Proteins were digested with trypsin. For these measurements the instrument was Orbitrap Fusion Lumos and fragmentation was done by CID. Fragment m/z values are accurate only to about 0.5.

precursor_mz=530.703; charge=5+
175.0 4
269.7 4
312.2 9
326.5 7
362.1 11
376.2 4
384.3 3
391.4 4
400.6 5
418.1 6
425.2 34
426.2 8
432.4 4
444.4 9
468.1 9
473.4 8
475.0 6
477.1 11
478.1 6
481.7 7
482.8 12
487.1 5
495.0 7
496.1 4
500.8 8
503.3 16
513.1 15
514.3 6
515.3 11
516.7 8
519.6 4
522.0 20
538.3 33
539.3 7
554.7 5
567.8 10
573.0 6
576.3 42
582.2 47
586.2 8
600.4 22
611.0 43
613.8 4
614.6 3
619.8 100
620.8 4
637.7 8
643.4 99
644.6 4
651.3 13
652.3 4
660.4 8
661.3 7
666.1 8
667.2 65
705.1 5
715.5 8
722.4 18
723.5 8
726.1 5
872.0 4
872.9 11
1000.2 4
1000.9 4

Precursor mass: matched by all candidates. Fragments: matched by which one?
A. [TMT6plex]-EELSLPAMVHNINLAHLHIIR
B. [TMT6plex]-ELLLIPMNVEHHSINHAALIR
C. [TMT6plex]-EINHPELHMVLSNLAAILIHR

Candidate C: [TMT6plex]-EINHPELHMVLSNLAAILIHR.

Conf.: very high, 99%
Interpreted peaks: 175.0 [y(1)], 269.7 [y(4)^2], 312.2 [y(2)], 362.1 [b(4)^2 or y(6)^2], 425.2 [y(3)], 426.2 [y(3)+i], 515.3 [b(11)^3], 538.3 [y(4)], 539.3 [y(4)+i], 567.8 [y(15)^3], 582.2 [b(13)^3], 586.2 [b(3)], 600.4 [b(8)^2], 611.0 [y(11)^2], 619.8 [b(14)^3], 643.4 [b(15)^3 or y(17)^3], 651.3 [y(5)], 652.3 [y(5)+i], 660.4 [y(12)^2], 667.2 [b(16)^3], 715.5 [b(10)^2], 722.4 [y(6)], 723.5 [y(6)+i], 726.1 [y(13)^2], 872.9 [b(13)^2]